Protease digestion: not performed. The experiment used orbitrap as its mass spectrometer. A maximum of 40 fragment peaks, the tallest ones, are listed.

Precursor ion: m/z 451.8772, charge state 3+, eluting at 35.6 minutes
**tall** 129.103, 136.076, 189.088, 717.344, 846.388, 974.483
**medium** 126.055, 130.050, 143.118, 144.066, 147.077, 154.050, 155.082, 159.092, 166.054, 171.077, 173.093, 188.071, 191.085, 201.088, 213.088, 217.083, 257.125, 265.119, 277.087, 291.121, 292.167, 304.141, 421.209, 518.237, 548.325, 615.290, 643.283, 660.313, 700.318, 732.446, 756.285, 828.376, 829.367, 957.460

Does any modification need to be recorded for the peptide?
No, there is none to report.

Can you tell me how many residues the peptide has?
A total of 11 residues.

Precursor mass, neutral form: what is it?
(m/z − 1.00728) × 3 = 1352.610 Da.

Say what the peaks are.
717.344 y6
846.388 y7 +E
974.483 y8 +K
217.083 b2 +SE
700.318 y6-NH3
828.376 y7-H2O
829.367 y7-NH3
957.460 y8-NH3
189.088 a2
292.167 internal-YK
421.209 internal-EYK
136.076 immonium Y
159.092 immonium W

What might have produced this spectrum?
SEYKEGGQRNW
Posterior probability: 0.99

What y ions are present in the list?
y6, y7 and y8.